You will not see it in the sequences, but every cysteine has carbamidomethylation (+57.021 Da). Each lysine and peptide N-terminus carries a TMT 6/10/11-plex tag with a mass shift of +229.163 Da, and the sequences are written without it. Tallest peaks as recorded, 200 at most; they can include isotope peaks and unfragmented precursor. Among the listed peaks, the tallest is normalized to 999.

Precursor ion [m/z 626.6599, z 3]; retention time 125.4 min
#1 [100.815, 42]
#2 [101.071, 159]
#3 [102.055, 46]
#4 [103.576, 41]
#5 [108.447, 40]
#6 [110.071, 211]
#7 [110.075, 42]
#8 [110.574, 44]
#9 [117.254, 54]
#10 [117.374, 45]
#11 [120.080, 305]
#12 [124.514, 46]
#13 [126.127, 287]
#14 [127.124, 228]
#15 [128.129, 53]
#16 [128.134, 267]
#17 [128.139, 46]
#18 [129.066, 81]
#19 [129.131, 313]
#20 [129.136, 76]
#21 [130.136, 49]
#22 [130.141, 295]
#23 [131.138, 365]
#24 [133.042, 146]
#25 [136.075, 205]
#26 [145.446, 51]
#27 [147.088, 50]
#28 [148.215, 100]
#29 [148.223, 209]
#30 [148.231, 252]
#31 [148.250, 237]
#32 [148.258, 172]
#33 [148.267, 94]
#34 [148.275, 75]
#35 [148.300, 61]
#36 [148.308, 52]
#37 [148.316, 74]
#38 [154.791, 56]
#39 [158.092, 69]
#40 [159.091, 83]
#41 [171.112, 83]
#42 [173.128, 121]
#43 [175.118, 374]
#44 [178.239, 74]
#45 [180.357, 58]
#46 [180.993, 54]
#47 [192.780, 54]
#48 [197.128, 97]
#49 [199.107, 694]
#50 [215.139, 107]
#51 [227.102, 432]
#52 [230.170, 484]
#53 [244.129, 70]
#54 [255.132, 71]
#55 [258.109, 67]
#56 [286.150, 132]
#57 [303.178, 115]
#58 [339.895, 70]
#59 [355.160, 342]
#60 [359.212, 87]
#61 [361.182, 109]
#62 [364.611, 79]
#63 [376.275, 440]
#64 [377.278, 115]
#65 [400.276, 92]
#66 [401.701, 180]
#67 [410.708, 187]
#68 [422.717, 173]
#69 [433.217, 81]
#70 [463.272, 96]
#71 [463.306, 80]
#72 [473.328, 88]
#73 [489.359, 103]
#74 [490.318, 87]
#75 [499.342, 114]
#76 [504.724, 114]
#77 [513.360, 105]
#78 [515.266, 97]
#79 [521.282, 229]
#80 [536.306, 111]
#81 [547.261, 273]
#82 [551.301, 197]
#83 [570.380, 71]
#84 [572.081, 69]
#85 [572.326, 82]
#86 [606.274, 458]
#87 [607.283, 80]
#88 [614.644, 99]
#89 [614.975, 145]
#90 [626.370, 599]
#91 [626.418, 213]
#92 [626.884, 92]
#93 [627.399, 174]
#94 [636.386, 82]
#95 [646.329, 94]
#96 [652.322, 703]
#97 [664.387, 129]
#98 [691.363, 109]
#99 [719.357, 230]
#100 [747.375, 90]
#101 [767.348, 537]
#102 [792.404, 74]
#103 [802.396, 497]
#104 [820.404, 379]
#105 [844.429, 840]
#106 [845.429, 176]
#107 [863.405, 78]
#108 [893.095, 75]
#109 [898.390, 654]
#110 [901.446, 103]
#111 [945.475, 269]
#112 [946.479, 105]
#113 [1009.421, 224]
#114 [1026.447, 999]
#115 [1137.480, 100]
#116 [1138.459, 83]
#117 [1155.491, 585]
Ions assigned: 102.055: imm. E | 126.127: tag reporter | 127.124: tag reporter | 128.129: tag reporter | 128.134: tag reporter | 128.139: tag reporter | 129.131: tag reporter | 129.136: tag reporter | 130.136: tag reporter | 130.141: tag reporter | 131.138: tag reporter | 133.042: imm. C(cam) | 158.092: y1-NH3 | 159.091: imm. W | 175.118: y1 | 230.170: cleaved tag | 286.150: y2-H2O | 361.182: y3 | 422.717: y7++ | 547.261: y4 | 606.274: b3 | 646.329: y5 | 691.363: a4 | 719.357: b4 | 747.375: y6 | 792.404: a5 | 802.396: b5-H2O | 820.404: b5 | 844.429: y7 | 845.429: y7 isotope | 945.475: y8 | 946.479: y8 isotope
Leading candidate: DTCLTITPTVWGER
P(correct): 0.99
Mods: only the fixed ones
Calculated monoisotopic mass: 1876.9556 Da
Mass error: +1.2 ppm
Cleavages seen: 10 of 13
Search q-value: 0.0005
Observed mass: 1876.958 Da

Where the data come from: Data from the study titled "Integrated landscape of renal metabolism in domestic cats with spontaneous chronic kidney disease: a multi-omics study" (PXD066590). Source species: Felis catus. The sample: material: kidney cortex. Enzyme used for proteolysis: trypsin. Instrument used: Orbitrap Fusion Lumos.